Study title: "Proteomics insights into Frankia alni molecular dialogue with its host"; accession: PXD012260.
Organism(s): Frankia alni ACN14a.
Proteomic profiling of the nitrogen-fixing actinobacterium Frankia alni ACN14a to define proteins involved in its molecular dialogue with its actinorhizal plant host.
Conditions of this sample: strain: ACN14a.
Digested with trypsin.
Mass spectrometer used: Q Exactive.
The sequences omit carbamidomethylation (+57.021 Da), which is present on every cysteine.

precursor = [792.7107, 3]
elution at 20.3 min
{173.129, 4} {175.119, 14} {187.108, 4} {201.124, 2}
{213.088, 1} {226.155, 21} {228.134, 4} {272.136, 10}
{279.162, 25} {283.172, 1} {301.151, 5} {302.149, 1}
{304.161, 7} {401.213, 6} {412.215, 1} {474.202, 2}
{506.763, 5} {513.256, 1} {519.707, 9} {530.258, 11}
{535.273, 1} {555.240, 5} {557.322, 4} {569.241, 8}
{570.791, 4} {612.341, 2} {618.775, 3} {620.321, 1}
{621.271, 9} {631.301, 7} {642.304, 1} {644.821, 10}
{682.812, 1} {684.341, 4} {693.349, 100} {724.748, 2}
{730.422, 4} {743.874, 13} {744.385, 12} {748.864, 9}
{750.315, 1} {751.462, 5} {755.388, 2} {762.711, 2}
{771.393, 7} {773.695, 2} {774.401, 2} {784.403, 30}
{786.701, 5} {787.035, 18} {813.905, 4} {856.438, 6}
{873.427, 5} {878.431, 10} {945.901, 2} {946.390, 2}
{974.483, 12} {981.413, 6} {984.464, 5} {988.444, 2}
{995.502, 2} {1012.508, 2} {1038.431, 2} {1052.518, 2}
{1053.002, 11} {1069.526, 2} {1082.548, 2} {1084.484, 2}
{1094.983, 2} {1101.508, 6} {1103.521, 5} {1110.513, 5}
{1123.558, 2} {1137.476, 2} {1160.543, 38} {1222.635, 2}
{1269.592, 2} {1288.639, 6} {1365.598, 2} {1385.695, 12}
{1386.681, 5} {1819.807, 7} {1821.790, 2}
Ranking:
#1 RDHPDEACGVVAGPVGSDRPER | 0.99
Calculated mass: 2375.1037 Da
Precursor error: +2.8 ppm
Matched intensity: 34%
Protein: MPN domain-containing protein (FRAAL1498, Q0RQM0)
Protein positions: 18-39
Taxon: Frankia alni
Measured neutral mass: 2375.110 Da
Interpreted peaks:
m/z 175.12: y1
m/z 228.13: internal VAG
m/z 272.14: b2
m/z 279.16: y4^2
m/z 304.16: y2
m/z 401.21: y3
m/z 506.76: y9^2
m/z 519.71: b9^2
m/z 535.27: y10^2
m/z 557.32: y4
m/z 569.24: b10^2
m/z 570.79: y11^2
m/z 618.78: b11^2
m/z 620.32: y12^2
m/z 621.27: b5
m/z 682.81: b13^2
m/z 750.32: b6
m/z 786.70: precursor-H2O^3
m/z 787.04: precursor-NH3^3
m/z 813.91: y16^2
m/z 878.43: y17^2
m/z 984.46: y19^2
m/z 988.44: b19^2
m/z 995.50: y9-NH3
m/z 1012.51: y9
m/z 1052.52: y10-NH3
m/z 1053.00: y20^2
m/z 1069.53: y10
m/z 1101.51: b21^2
m/z 1110.51: y21^2
m/z 1123.56: y11-NH3
m/z 1137.48: b10
m/z 1222.64: y12-NH3
m/z 1819.81: b18
Probably co-isolated: VTPKGETELTPEER, 2+, precursor 793.41. Ions: b2 201.12, y4 530.26, y5 631.30, y6 744.39, y7 873.43, y8 974.48, y9 1103.52, y10 1160.54, y11 1288.64, y12 1385.70